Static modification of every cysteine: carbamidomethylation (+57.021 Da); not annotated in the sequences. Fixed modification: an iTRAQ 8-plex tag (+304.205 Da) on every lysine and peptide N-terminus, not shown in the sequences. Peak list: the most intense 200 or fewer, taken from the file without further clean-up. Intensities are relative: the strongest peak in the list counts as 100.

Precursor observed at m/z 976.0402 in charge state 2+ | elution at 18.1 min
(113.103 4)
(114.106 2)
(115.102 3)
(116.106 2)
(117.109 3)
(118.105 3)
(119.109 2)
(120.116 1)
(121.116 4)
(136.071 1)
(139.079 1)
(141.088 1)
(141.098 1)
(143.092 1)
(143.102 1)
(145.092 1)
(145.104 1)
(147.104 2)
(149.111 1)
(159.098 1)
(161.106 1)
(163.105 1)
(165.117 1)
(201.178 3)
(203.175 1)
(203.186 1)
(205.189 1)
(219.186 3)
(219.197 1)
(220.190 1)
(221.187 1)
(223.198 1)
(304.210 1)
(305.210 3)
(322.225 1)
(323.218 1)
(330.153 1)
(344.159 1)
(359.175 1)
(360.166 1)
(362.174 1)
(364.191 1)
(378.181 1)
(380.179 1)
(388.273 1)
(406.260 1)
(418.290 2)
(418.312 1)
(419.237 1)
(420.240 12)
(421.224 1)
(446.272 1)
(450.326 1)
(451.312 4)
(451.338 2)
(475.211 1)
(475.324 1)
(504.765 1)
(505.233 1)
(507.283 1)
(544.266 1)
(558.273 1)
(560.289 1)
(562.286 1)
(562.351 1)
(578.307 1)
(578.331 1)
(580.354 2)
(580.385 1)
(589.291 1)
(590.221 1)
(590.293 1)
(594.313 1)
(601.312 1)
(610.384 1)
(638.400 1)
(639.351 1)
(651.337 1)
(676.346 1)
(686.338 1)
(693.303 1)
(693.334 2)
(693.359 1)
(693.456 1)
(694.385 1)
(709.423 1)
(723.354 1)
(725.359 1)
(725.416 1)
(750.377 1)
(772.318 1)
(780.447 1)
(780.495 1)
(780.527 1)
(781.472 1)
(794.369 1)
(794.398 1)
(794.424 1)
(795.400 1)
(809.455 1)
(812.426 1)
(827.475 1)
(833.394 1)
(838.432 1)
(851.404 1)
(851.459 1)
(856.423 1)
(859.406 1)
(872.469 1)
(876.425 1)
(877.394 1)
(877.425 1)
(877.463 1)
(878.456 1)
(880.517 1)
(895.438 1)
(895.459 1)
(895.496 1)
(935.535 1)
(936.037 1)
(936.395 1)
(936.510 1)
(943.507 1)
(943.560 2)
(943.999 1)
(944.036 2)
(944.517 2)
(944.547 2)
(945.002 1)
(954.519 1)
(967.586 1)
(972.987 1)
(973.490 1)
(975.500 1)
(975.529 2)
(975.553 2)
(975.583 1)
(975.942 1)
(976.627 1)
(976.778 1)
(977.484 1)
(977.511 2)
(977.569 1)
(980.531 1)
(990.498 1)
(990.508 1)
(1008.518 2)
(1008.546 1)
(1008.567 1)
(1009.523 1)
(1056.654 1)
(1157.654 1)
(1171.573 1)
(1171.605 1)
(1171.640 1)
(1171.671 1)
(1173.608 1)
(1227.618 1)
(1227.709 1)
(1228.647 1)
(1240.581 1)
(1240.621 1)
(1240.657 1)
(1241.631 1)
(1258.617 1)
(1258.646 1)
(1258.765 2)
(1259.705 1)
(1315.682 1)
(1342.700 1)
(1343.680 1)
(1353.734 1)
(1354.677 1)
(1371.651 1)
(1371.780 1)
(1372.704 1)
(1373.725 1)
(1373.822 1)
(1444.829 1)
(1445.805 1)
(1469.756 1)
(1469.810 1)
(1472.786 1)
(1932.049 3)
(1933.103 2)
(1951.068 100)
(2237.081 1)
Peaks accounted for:
| m/z | ion |
|---|---|
| 451.312 | y1 |
| 580.354 | y2 |
| 693.456 | y3 |
| 1157.654 | y7 |
| 1373.725 | y9 |
| 420.240 | b1 |
| 578.307 | b3 |
| 693.334 | b4 |
| 794.369 | b5 |
| 895.438 | b6 |
| 1008.518 | b7 |
| 1171.573 | b8 |
| 1258.617 | b9 |
| 562.351 | y2-H2O |
| 560.289 | b3-H2O |
| 877.425 | b6-H2O |
| 990.498 | b7-H2O |
| 1240.581 | b9-H2O |
| 1354.677 | b10-NH3 |
| 305.210 | cleaved tag |
| 113.103 | reporter |
| 114.106 | reporter |
| 115.102 | reporter |
| 116.106 | reporter |
| 117.109 | reporter |
| 118.105 | reporter |
| 119.109 | reporter |
| 120.116 | reporter |
| 121.116 | reporter |
| 1009.523 | b7 isotope |
Putative IDs: {"N(+0.98)SADTTIYSIEK": "90%"}
Elemental formula: C71[13C]14H139N19[15N]2O30 | Monoisotopic mass: 1950.0407 Da | Mass error: +12.9 ppm | Matched intensity: 22% | Measured neutral mass: 1950.066 Da | Order not shown by the fragments: S2-A3

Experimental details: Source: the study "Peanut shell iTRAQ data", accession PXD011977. Sample organism: Arachis hypogaea. Sample conditions: run type: fraction series; material: shell; extract: high-pH reversed-phase peptide fraction; itraq channels: mixed treatment conditions. For digestion, trypsin was used. The instrument was TripleTOF 5600.